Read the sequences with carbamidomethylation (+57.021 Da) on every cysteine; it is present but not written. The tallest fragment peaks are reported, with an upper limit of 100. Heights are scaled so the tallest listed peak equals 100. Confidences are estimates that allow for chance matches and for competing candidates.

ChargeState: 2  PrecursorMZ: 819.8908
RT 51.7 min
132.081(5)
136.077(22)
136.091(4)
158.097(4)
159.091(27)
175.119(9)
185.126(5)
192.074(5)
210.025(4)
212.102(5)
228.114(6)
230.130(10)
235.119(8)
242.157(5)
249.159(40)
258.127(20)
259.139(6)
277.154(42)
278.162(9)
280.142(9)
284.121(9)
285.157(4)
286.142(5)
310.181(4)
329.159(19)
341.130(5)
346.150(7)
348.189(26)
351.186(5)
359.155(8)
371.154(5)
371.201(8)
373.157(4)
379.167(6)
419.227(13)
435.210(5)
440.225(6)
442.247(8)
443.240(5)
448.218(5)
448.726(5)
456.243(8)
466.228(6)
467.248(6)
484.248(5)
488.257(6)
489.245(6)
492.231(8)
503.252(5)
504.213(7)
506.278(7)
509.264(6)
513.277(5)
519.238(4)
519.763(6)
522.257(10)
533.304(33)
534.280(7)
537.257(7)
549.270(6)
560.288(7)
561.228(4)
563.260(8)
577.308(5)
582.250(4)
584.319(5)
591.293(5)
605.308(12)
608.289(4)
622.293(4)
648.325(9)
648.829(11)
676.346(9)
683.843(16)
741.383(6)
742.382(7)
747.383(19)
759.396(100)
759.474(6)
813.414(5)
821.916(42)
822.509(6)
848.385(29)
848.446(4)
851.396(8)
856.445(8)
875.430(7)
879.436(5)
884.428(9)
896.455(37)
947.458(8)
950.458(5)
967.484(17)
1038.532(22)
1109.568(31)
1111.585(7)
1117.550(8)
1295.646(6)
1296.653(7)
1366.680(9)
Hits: {"EGATYGLVPESTGMAR": "90%"}
Formula: C69H111N19O25S | Error: -3.0 ppm | Explained intensity: 10% | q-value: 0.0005 | Organism: Chlamydomonas reinhardtii | Order taken from the database: E1-T4, G6-L7, P9-E10, S11-A15
Fragment ions:
y8: 848.39
imm. Y: 136.08
y10-NH3 2+: 522.26
y1: 175.12
b4: 359.16
y9: 947.46
y11: 1117.55
b5-H2O: 504.21
b6-H2O: 561.23
y6: 622.29

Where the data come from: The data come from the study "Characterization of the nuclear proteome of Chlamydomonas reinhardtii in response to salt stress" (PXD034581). Taxonomy: Chlamydomonas reinhardtii. Nuclei isolated and nuclear proteins extracted (CelLytic PN kit); DTT reduction, iodoacetamide alkylation, trypsin digestion, C18 STAGE-tip desalting; nanoLC (Acquity, BEH130 C18, 85 min gradient) with CaptiveSpray on a Q-TOF maXis 3G, LC-MS/MS. Sample details: strain: CC-503 cw92 mt+; material: cells; extract: nuclear proteins; medium: TAP medium; time: 24 h. Cleaved with trypsin. Mass spectrometer: maXis.